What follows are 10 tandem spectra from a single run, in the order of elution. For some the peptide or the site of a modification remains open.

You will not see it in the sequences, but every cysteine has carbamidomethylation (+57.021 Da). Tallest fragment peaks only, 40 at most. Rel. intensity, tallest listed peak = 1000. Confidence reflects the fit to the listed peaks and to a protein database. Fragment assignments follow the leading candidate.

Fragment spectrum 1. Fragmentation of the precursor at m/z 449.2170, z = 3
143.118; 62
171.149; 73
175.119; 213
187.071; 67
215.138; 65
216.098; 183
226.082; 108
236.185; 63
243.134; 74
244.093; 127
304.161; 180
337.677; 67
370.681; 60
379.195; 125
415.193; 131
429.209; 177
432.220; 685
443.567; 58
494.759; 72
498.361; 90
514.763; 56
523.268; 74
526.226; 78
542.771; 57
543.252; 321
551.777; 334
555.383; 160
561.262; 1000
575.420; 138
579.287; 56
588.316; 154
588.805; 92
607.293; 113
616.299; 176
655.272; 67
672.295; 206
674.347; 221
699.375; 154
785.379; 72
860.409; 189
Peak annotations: y1 +R 175.119, y2 +E 304.161, y3 +Q 432.220, y4 +E 561.262, y5 +I 674.347, y5^2 337.677, y7 +GE 860.409, y8^2 +K(gg) 551.777, y9^2 +E 616.299, b2 +NE 244.093, b4 +K(gg)G 543.252, b5 +E 672.295, b6 +I 785.379, y3-NH3 415.193, y8-H2O^2 542.771, y9-H2O^2 607.293, b2-H2O 226.082, b4-NH3 526.226, b5-NH3 655.272, a2 216.098, int. GE 187.071, int. EI-CO 215.138, int. EI 243.134, int. EK(gg)G 429.209
Best candidate: NEK(gg)GEIEQER (0.99)
Observed mass: 1344.629 Da | Order taken from the database: none

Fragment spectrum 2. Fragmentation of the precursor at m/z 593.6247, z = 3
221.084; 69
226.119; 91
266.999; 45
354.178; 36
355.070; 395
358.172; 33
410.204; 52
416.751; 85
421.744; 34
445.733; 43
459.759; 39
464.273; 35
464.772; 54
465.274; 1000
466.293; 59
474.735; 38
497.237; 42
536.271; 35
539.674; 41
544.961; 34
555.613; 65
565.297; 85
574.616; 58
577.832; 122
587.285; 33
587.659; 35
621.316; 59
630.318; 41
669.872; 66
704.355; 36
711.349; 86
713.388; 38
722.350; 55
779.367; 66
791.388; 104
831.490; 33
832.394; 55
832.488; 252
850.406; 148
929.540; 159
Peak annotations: y6 704.355, y7 +S 791.388, y8^2 +V 445.733, y11^2 +PAA 565.297, y13^2 +YE 711.349, b2 +DK(gg) 358.172
Best candidate: DK(gg)YEPAAVSEQGDKK (0.90)
Observed mass: 1777.852 Da | Order taken from the database: D1-K2, Y3-E4, P5-A7, E10-K15

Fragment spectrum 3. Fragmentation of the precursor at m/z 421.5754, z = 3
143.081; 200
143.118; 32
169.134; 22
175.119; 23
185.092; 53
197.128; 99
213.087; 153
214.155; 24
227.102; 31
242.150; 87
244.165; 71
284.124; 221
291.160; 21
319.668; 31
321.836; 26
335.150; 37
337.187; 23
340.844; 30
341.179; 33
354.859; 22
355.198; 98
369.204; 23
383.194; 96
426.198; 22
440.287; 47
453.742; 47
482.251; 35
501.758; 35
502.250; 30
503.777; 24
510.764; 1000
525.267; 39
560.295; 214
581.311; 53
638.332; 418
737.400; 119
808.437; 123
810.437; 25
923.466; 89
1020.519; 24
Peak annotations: y2 +PK 244.165, y4 +PV 440.287, b2 +PE 227.102, b9-NH3^2 501.758
Best candidate: PEPVK(gg)SAPVPK (0.55); or PEPVKSAPVPK(gg) (0.35)
Observed mass: 1261.704 Da

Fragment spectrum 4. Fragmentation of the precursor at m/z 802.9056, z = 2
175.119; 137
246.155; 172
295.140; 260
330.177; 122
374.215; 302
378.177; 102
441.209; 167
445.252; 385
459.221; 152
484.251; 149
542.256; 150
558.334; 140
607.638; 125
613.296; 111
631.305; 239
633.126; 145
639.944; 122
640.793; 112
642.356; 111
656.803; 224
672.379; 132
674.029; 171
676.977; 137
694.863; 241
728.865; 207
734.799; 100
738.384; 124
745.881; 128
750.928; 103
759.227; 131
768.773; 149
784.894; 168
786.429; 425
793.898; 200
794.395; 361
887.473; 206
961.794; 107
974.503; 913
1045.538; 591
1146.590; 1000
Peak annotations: y1 +R 175.119, y2 +A 246.155, y3 +Q 374.215, y4 +A 445.252, y5 +I 558.334, y6 +N 672.379, y7 +N 786.429, y8 +T 887.473, y9 +S 974.503, y10 +A 1045.538, y11 +T 1146.590, y12^2 +K(gg) 694.863, y13^2 +S 738.384, b3 +(ac)-SSK(gg) 459.221, b5 +TA 631.305, b3-H2O 441.209, b4-H2O 542.256, b5-H2O 613.296, prec-H2O^2 793.898, prec-NH3^2 794.395, int. SK(gg) 330.177
Best candidate: (ac)-SSK(gg)TASTNNIAQAR (0.99)
Observed mass: 1603.797 Da | Order taken from the database: none

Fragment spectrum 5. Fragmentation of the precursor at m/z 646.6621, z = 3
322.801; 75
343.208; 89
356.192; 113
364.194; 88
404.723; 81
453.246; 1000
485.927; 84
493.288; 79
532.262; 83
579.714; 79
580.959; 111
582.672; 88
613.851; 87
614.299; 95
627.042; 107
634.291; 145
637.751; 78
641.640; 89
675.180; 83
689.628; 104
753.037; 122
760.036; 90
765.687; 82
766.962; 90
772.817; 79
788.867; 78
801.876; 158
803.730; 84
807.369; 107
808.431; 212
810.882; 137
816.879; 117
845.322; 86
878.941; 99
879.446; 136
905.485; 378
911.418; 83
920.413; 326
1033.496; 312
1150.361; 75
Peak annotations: y3 +APR 343.208, y7^2 356.192, y8 +P 808.431, y8^2 404.723, y9 +P 905.485, y9^2 453.246, b6 920.413, b7 +L 1033.496, b9^2 +PP 614.299
Best candidate: K(gg)YQEQELPPSPPSAPR (0.90)
Observed mass: 1936.964 Da | Order taken from the database: K1-E6, S10-S13, A14-R16

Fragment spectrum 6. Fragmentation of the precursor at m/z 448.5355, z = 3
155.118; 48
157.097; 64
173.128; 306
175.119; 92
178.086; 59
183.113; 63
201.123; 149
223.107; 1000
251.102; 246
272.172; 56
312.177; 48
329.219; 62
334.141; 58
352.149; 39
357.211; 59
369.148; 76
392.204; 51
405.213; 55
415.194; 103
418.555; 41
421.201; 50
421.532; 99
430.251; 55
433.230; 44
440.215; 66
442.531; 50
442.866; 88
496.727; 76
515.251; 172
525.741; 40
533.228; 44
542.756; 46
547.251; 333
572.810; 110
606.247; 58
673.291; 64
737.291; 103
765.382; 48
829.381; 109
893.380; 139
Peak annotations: y1 +R 175.119, y2 +H 312.177, y4 +M(ox)M(ox) 606.247, y5 +M 737.291, y5^2 369.148, y7 +GV 893.380, y8^2 +V 496.727, y9^2 +T 547.251, b2 +SY 251.102, b3 +T 352.149, y5-CH4SO 673.291, y7-CH4SO 829.381, y9-CH4SO^2 515.251, b3-H2O 334.141, a2 223.107, prec-H2O^3 442.531, int. VG 157.097, int. TV-CO 173.128, int. TV-H2O 183.113, int. TV 201.123, int. TVGV 357.211
Best candidate: SYTVGVMM(ox)M(ox)HR (0.90)
Observed mass: 1342.585 Da | Order taken from the database: S1-Y2, G5-V6

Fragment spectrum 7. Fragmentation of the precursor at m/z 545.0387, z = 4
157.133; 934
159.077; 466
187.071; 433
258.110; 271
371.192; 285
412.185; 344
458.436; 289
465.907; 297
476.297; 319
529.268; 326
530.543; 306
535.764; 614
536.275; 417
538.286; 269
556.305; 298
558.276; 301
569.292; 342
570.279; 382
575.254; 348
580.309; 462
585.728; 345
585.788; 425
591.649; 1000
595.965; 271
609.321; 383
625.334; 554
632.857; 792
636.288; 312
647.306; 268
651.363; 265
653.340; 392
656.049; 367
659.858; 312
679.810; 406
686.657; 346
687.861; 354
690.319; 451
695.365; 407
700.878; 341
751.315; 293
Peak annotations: y10^2 632.857, b2 +AD 187.071, b3 +A 258.110, b4 +L 371.192, b6 +QA 570.279, a2 159.077
Best candidate: ADALQAGASQFETSAAKLK(gg)R (0.50); or ADALQAGASQFETSAAK(gg)LKR (0.40)
Observed mass: 2176.126 Da

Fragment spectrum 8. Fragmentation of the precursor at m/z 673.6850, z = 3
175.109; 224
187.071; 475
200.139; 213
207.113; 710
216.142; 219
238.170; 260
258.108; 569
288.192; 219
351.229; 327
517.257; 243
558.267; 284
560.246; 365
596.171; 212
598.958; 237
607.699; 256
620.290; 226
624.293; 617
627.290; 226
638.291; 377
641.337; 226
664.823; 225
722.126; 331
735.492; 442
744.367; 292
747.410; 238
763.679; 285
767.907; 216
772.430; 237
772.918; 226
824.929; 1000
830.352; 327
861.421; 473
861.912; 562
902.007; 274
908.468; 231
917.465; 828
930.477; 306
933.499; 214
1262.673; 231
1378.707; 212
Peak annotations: y11 1262.673, y15^2 824.929, b2 +GE 187.071, b3 +A 258.108, y17-NH3^2 908.468
Best candidate: GEALSALDSKANNLSSLSK(gg) (0.55); or GEALSALDSK(gg)ANNLSSLSK (0.05)
Observed mass: 2018.033 Da

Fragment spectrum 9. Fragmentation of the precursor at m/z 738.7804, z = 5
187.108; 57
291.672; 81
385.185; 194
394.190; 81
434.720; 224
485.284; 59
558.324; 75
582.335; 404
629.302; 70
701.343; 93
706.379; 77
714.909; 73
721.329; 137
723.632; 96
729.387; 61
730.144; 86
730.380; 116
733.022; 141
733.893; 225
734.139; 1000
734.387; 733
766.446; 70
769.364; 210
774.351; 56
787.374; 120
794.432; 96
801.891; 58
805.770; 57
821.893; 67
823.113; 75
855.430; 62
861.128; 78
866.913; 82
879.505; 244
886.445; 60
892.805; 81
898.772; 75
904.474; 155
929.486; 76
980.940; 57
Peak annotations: y5 485.284, y6 +P 582.335, y6^2 291.672, y9 +PSI 879.505, b6 629.302, b8 +AS 787.374, b8^2 394.190, b9 +V 886.445, b8-H2O 769.364, b8-H2O^2 385.185, b9-H2O^2 434.720
Best candidate: HTFSGVASVESSSGEAFHVGK(gg)TPIVGQPSIPGGPVR (0.60)
Observed mass: 3688.866 Da

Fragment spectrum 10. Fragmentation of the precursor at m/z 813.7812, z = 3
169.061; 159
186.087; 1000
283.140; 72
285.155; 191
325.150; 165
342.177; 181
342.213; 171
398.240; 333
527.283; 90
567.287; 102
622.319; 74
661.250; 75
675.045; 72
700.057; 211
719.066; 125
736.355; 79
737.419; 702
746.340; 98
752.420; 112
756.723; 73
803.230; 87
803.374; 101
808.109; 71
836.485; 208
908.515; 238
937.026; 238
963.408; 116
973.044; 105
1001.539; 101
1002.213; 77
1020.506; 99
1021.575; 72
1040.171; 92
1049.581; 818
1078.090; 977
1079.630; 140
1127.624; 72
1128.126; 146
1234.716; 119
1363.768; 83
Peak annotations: y4 398.240, y5 +E 527.283, y7 +PL 737.419, y8 +V 836.485, y11 +GVK(gg) 1234.716, y12 +E 1363.768, y16^2 908.515, y17^2 +G 937.026, y20^2 +PGA 1049.581, y21^2 +G 1078.090, y21^3 719.066, y22^2 +V 1127.624, b2 +GQ 186.087, b3 +V 285.155, b4 +G 342.177, b7 +PGA 567.287, b2-NH3 169.061, b4-NH3 325.150, prec-NH3^3 808.109, int. GPGA 283.140, int. VK(gg) 342.213, y22^2 iso1 1128.126
Best candidate: GQVGPGAGPLELEGVK(gg)VPLEPGPK (0.90)
Observed mass: 2438.322 Da | Order taken from the database: G1-Q2, P5-A7, P9-L12, G14-K16, P18-L19, P21-K24

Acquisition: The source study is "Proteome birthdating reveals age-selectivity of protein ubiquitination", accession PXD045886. The sample comes from Homo sapiens. Sample details: treatment: vehicle (DMSO). Peptides were produced with trypsin as the protease. Which instrument and fragmentation? Orbitrap Fusion Lumos and HCD.